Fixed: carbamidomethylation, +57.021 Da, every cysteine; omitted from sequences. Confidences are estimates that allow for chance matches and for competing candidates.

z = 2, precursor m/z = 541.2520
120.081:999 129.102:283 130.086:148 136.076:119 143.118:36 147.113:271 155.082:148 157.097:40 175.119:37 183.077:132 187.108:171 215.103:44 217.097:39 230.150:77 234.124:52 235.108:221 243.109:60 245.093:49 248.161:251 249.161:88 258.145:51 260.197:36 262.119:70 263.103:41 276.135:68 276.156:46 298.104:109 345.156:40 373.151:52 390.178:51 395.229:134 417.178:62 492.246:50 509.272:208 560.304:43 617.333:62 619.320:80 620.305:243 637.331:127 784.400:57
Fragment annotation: 147.11 y1 +K, 248.16 y2 +T, 395.23 y3 +F, 509.27 y4 +N, 637.33 y5 +Q, 784.40 y6 +F, 183.08 b2 +[Gln->pyro-Glu]-QA, 298.10 b3 +D, 129.10 y1-H2O, 130.09 y1-NH3, 230.15 y2-H2O, 492.25 y4-NH3, 619.32 y5-H2O, 620.31 y5-NH3, 155.08 a2, 234.12 NF-CO internal, 235.11 DF-CO internal, 243.11 QN internal, 262.12 NF internal, 263.10 DF internal, 276.14 FQ internal, 390.18 FQN internal, 120.08 immonium F
Rank 1: [Gln->pyro-Glu]-QADFQNFTK [0.99]
Modified residues: cyclisation to pyroglutamate on the N-terminus
Mass error: +1.7 ppm
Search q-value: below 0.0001
Source protein: Protein GrpE (grpE, Q8RH07)
Position in protein: 72-80
Taxon: Fusobacterium nucleatum
Order not shown by the fragments: Q1-A2

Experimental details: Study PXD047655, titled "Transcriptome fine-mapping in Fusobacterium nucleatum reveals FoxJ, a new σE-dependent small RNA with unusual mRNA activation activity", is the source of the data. The sample is from Fusobacterium nucleatum subsp. nucleatum ATCC 23726. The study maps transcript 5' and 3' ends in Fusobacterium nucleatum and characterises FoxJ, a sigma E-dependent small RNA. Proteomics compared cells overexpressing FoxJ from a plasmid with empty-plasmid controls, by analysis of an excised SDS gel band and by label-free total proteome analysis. Sample details: strain: ATCC 23726; material: cells; genome: NZ_CP028109.1. The protease here was trypsin. Instrument: Orbitrap Fusion, HCD.